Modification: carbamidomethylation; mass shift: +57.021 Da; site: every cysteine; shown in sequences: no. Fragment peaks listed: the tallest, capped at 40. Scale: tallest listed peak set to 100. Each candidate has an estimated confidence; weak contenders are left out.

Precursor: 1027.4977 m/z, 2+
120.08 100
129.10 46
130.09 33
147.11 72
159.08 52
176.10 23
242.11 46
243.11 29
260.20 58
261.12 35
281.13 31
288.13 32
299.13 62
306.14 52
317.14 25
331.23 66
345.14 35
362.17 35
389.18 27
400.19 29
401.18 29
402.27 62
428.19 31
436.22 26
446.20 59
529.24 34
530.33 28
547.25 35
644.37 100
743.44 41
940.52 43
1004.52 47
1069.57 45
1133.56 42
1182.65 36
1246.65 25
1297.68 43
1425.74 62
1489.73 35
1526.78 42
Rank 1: GTTGFTGADLENM[Oxidation]VNQAALK
ID confidence: very high, 99%
Other candidates: none found
PTMs: oxidation on M13; Chemical formula: C86H140N24O32S; Calculated monoisotopic mass: 2052.9786 Da; Error: +1.1 ppm; Explained intensity: 83%
Fragment assignments:
- 120.08: Imm-F
- 129.10: y1-H2O
- 130.09: y1-NH3
- 147.11: y1
- 159.08: b2
- 242.11: b3-H2O
- 243.11: int. NQ
- 260.20: y2
- 288.13: int. TGF-H2O
- 299.13: b4-H2O
- 306.14: int. TGF
- 317.14: b4
- 331.23: y3
- 345.14: int. TGAD
- 402.27: y4
- 446.20: b5-H2O
- 530.33: y5
- 547.25: b6-H2O
- 644.37: y6
- 743.44: y7
- 940.52: y9-CH4SO
- 1004.52: y9
- 1069.57: y10-CH4SO
- 1133.56: y10
- 1182.65: y11-CH4SO
- 1246.65: y11
- 1297.68: y12-CH4SO
- 1425.74: y14-CH4SO
- 1489.73: y14
- 1526.78: y15-CH4SO

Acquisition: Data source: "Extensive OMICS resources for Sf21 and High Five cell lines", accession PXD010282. Organisms in this study: Spodoptera frugiperda and Trichoplusia ni. Recorded for this sample: strain: Sf21; material: cells; extract: tryptic peptides, high pH reversed-phase prefractionated; method: MaxQuant Andromeda peak list, HCD FTMS. Proteins were subjected to digestion with trypsin. Multiply charged fragments may be listed at their singly charged m/z, since the data were charge-deconvoluted.